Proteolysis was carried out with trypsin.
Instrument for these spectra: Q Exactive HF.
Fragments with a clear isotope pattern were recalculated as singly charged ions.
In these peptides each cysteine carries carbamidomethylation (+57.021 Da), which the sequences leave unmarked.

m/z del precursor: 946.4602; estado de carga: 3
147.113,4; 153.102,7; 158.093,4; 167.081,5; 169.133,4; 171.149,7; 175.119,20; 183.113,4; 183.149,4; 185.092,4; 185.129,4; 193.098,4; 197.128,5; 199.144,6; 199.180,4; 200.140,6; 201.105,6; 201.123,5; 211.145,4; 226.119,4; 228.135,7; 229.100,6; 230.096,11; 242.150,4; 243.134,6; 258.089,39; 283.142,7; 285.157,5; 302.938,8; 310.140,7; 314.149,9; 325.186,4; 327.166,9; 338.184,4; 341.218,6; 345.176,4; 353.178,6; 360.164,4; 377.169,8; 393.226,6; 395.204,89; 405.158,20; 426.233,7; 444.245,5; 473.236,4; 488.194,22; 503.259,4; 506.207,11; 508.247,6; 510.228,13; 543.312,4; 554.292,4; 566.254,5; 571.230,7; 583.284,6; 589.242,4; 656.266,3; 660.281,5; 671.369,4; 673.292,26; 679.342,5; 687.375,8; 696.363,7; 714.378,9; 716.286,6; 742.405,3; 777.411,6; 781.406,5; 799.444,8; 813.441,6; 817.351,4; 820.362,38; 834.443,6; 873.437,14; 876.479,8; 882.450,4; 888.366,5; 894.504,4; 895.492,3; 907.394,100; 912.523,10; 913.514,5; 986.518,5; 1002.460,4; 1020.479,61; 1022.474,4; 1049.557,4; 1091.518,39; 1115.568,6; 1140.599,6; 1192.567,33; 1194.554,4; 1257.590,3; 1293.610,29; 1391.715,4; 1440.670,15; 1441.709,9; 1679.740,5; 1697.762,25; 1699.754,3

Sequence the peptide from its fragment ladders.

At charge 3+, a precursor m/z of 946.4602 gives a neutral mass of 2836.359 Da.

y-ion ladder, read starting at the C-terminus, from H2O plus a proton (19.018):
y1 175.119: +156.101 = R
y2 338.184: +163.065 = Y
y3 395.204: +57.020 = G
y4 510.228: +115.024 = D
y5 673.292: +163.064 = Y
y6 820.362: +147.070 = F
y7 907.394: +87.032 = S
y8 1020.479: +113.085 = L/I
y9 1091.518: +71.039 = A
y10 1192.567: +101.049 = T
y11 1293.610: +101.043 = T
y12 1440.670: +147.060 = F
y14 1697.762: +257.092 = a gap that may be C(+57.02) + P, or E + Q (this step gives no order)
Mass difference, last y ion to MH+: 1139.60 = unidentified residues

Reading from the N-terminal end, the b series starts at a proton (1.007):
b2 199.144: +198.137 = perhaps V + V
b ion 444.245: +245.101 = a gap that may be M + N (this step gives no order)
b ion 543.312: +99.067 = V
b ion 671.369: +128.057 = Q
b ion 742.405: +71.036 = A
b ion 799.444: +57.039 = G
b ion 912.523: +113.079 = L/I
b ion 1140.599: +228.076 = a gap that may be M + P, or N + N (this step gives no order)

These steps get as far as (198.137 Da)(245.101 Da)VQAGL(228.076 Da)(257.092 Da)FTTALSFYDGYR, leaving the gaps open. L is written for L/I.

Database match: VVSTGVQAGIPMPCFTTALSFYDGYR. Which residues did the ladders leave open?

The gap of 198.137 is VV, calculated 198.137.
The gap of 245.101 is STG, calculated 245.101.
The gap of 228.076 is PM, calculated 228.093.
The gap of 257.092 is PC[Carbamidomethyl], calculated 257.083.
The peptide's calculated mass is 2836.356 Da.

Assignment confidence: firm
Ion assignments: 158.093: y1-NH3+, 171.149: a2+, 175.119: y1+, 183.113: internal-LS-H2O, 183.149: internal-IP-CO, 185.129: internal-AL, 199.144: b2+, 200.140: internal-VQ-CO, 201.105: internal-PM-CO, 201.123: internal-LS, 211.145: internal-IP, 228.135: internal-VQ, 229.100: internal-PM, 230.096: internal-PC-CO, 242.150: internal-AGI, 258.089: internal-PC, 285.157: internal-GVQ, 338.184: y2+, 345.176: internal-VSTG, 395.204: y3+, 405.158: internal-PCF, 426.233: b5-H2O+, 444.245: b5+, 506.207: internal-PCFT, 510.228: y4+, 543.312: b6+, 656.266: y5-NH3+, 671.369: b7+, 673.292: y5+, 742.405: b8+, 781.406: b9-H2O+, 799.444: b9+, 820.362: y6+, 894.504: b10-H2O+, 895.492: b10-NH3+, 907.394: y7+, 912.523: b10+, 1002.460: y8-H2O+, 1020.479: y8+, 1091.518: y9+, 1140.599: b12+, 1192.567: y10+, 1293.610: y11+, 1440.670: y12+, 1679.740: y14-H2O+, 1697.762: y14+